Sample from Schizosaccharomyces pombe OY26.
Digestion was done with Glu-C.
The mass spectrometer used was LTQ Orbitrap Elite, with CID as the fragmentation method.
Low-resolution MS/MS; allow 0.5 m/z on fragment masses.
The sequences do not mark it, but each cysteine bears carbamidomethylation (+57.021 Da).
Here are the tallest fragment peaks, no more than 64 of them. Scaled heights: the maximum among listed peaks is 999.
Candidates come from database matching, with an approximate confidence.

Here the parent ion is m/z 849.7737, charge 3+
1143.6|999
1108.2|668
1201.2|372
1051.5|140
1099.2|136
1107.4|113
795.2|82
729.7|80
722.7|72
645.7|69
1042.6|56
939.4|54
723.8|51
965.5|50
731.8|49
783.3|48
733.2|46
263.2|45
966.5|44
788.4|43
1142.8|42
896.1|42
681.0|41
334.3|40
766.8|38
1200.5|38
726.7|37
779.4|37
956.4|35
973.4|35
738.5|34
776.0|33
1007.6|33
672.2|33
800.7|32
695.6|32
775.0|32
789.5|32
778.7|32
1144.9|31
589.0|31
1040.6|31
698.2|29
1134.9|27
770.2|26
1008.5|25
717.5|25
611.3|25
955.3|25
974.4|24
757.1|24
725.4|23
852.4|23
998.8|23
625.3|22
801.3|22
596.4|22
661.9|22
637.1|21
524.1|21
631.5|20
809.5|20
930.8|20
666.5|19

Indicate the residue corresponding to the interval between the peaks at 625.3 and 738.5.
That is a gap of 113.2, so it matches leucine or isoleucine (L/I) (residue mass 113.1).

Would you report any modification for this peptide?
The answer is no.

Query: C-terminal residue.
Residue: glutamate (E).

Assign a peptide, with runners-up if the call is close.
SSVHTILINPNIATIQSSHSLADE, 99%

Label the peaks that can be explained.
263.2	y2
334.3	y3
625.3	b6
681.0	b13(2+)
738.5	b7
795.2	b23-H2O(3+) or b23-NH3(3+)
965.5	b9
973.4	y9
974.4	y9 isotope
1007.6	b19(2+)
1051.5	b20(2+)
1107.4	b21(2+)

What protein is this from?
Carbamoyl phosphate synthase arginine-specific large chain, mitochondrial (arg4, O94313), residues 119 to 142.

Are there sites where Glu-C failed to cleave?
No.

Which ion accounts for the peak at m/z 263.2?
For m/z 263.2, the assignment is y2: the last 2 residues (DE), charge 1+.

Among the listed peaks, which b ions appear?
b6, b7, b9, b13, b19, b20 and b21.